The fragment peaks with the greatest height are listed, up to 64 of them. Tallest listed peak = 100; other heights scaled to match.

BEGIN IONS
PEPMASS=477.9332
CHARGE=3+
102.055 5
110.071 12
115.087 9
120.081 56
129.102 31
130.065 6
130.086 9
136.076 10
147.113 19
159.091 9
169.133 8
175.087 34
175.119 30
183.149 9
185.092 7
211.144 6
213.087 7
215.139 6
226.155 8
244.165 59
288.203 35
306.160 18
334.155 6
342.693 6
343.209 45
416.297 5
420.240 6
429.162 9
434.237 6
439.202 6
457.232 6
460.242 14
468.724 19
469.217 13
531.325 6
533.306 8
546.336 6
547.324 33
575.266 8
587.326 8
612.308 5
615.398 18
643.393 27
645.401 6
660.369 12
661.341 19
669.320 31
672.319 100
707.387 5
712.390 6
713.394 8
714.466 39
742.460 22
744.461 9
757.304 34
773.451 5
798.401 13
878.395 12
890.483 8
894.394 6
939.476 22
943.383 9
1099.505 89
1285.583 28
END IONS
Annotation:
* 147.113 = y1
* 244.165 = y2
* 460.242 = y4
* 575.266 = y5
* 672.319 = y6
* 129.102 = y1-H2O
* 130.086 = y1-NH3
* 226.155 = y2-H2O
* 434.237 = b4-NH3
* 546.336 = b5-H2O
* 547.324 = b5-NH3
* 643.393 = b6-H2O
* 742.460 = b7-H2O
* 429.162 = internal PDSE
* 102.055 = E immonium
Candidate: QPKPLPVPDSEPK
Certainty: 0.90
Chemical formula: C65H106N16O20; Calculated mass: 1430.7769 Da; Intensity explained: 31%; Bond coverage: 5 of 12; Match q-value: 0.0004; Neutral mass: 1430.778 Da; Residues the ladder does not order: Q1-V7, S10-E11

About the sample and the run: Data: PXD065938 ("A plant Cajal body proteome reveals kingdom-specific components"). The sample under study is from Nicotiana benthamiana. Protease for the digest: trypsin. The software merged each recognised isotope cluster into one peak at charge 1.